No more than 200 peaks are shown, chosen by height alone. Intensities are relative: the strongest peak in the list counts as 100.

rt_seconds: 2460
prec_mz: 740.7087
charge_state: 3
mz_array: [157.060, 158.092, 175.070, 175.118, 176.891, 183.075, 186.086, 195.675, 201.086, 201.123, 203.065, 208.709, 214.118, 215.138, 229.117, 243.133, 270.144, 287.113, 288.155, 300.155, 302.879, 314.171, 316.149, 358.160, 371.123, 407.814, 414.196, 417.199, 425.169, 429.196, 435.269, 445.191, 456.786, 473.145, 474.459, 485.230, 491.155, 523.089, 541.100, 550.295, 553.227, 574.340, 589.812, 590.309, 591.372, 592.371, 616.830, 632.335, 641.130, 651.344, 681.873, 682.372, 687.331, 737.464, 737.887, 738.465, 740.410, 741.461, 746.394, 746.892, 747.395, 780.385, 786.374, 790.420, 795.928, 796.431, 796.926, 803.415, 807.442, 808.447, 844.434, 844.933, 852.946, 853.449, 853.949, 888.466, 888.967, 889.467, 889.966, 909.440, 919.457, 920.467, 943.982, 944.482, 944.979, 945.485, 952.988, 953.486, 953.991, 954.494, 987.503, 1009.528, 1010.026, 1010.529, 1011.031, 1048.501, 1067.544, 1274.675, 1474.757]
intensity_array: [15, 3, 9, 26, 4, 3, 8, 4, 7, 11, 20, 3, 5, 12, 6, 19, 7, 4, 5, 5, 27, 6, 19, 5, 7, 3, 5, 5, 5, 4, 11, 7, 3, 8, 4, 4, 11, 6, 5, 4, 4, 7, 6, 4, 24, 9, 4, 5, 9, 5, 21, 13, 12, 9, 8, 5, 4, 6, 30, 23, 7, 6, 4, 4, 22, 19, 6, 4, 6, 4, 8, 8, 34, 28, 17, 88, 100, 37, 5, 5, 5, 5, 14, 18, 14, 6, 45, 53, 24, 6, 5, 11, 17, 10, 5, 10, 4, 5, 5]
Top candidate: SDLEANVEALIQ(+0.98)ETDFLRR (confidence 95%)
Formula: C95H154N26O35 | Calculated monoisotopic mass: 2219.1070 Da | Precursor error: -1.2 ppm | Explained intensity: 81%
Marked peaks: y15^2+ iso1 888.967, y15^2+ 888.466, y16^2+ iso1 953.486, y16^2+ 952.988, y15^2+ iso2 889.467, y14^2+ 852.946, y12^2+ 746.394, y14^2+ iso1 853.449, y1 175.118, y16^2+ iso2 953.991, y4 591.372, y12^2+ iso1 746.892, y13^2+ 795.928, y11^2+ 681.873, b2 203.065, b3 316.149, y13^2+ iso1 796.431, int(LE) 243.133, y16-NH3^2+ 944.482, y17^2+ iso1 1010.026, y14^2+ iso2 853.949, y16-NH3^2+ iso1 944.979, y16-H2O^2+ 943.982, y11^2+ iso1 682.372, int(LE-CO) 215.138, int(DL-CO) 201.123, y17^2+ 1009.528, y8-NH3 1048.501, y17^2+ iso2 1010.529, a2 175.070, y4 iso1 592.371, int(AN) 186.086, y14-NH3^2+ 844.434, y14-NH3^2+ iso1 844.933, b4 445.191, y12^2+ iso2 747.395, y4-NH3 574.340, int(EA) 201.086, int(LEA) 314.171, y9^2+ 589.812, y13^2+ iso2 796.926, y6 807.442, y16^2+ iso3 954.494, y16-NH3^2+ iso2 945.485, int(DL) 229.117, a4 417.199, y7-NH3 919.457, y10-NH3 1274.675, int(VEA) 300.155, int(NV) 214.118, y17^2+ iso3 1011.031, int(DLE) 358.160, a3 288.155, y7-NH3 iso1 920.467, y12-NH3 1474.757, y15^2+ iso3 889.966, int(EANV) 414.196, y9^2+ iso1 590.309, y6 iso1 808.447, int(DLEA) 429.196, y6-NH3 790.420, y1-NH3 158.092, int(EA-H2O) 183.075

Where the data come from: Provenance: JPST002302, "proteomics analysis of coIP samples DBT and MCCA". Biological source: Mus musculus. Sample conditions: genotype: wild type; treatment: anti-MCCA antibody pull-down. Enzyme: trypsin. Fragment spectra were generated by HCD and measured on Q Exactive.